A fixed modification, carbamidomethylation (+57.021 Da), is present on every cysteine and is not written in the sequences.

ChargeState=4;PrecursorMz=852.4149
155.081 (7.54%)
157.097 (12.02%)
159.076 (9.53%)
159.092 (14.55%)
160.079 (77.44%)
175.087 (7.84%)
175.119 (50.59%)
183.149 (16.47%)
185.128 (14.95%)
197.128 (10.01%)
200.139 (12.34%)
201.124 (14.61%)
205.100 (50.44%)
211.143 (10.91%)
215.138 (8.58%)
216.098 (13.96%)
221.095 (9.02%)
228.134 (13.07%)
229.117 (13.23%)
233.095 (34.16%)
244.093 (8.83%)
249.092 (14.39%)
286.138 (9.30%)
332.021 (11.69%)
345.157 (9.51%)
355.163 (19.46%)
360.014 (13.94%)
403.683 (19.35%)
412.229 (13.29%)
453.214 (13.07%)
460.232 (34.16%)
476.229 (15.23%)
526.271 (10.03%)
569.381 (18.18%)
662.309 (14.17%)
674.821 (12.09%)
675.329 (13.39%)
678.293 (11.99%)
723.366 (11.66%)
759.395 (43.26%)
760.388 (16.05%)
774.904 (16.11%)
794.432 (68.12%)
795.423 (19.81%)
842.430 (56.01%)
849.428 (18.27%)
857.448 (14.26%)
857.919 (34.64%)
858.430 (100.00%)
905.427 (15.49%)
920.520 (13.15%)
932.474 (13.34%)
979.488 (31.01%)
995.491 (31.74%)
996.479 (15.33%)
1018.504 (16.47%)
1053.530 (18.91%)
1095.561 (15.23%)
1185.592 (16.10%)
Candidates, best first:
- MTPEQWHQVIDTNLTGVFNTVHPVWPGM(ox)R | 55%
- something unlisted | 45%
Measured neutral mass: 3405.630 Da
Fragment matches:
155.081 (7.54%) = unknown
157.097 (12.02%) = unknown
159.076 (9.53%) = unknown
159.092 (14.55%) = imm W
160.079 (77.44%) = unknown
175.087 (7.84%) = unknown
175.119 (50.59%) = y1
183.149 (16.47%) = unknown
185.128 (14.95%) = unknown
197.128 (10.01%) = unknown
200.139 (12.34%) = unknown
201.124 (14.61%) = unknown
205.100 (50.44%) = a2
211.143 (10.91%) = unknown
215.138 (8.58%) = unknown
216.098 (13.96%) = unknown
221.095 (9.02%) = unknown
228.134 (13.07%) = unknown
229.117 (13.23%) = unknown
233.095 (34.16%) = b2
244.093 (8.83%) = unknown
249.092 (14.39%) = unknown
286.138 (9.30%) = unknown
332.021 (11.69%) = unknown
345.157 (9.51%) = unknown
355.163 (19.46%) = PEQ internal
360.014 (13.94%) = unknown
403.683 (19.35%) = unknown
412.229 (13.29%) = y4-CH4SO
453.214 (13.07%) = unknown
460.232 (34.16%) = unknown
476.229 (15.23%) = y4
526.271 (10.03%) = unknown
569.381 (18.18%) = unknown
662.309 (14.17%) = y5
674.821 (12.09%) = unknown
675.329 (13.39%) = unknown
678.293 (11.99%) = unknown
723.366 (11.66%) = unknown
759.395 (43.26%) = unknown
760.388 (16.05%) = unknown
774.904 (16.11%) = unknown
794.432 (68.12%) = y7-CH4SO
795.423 (19.81%) = unknown
842.430 (56.01%) = unknown
849.428 (18.27%) = unknown
857.448 (14.26%) = unknown
857.919 (34.64%) = unknown
858.430 (100.00%) = y7
905.427 (15.49%) = unknown
920.520 (13.15%) = unknown
932.474 (13.34%) = unknown
979.488 (31.01%) = unknown
995.491 (31.74%) = y8
996.479 (15.33%) = unknown
1018.504 (16.47%) = unknown
1053.530 (18.91%) = unknown
1095.561 (15.23%) = unknown
1185.592 (16.10%) = unknown

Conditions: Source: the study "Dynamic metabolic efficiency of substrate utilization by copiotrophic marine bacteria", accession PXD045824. The study covers Alteromonas macleodii and Ruegeria pomeroyi DSS-3. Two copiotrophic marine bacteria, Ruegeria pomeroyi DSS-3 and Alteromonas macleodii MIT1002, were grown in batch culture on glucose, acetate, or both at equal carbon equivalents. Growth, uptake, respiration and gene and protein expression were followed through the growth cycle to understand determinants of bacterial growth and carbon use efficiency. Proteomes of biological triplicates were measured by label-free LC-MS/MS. Experimental condition: strain: DSS-3; material: cells; medium: acetate. The protease here was trypsin. The measurements were made on Orbitrap Fusion.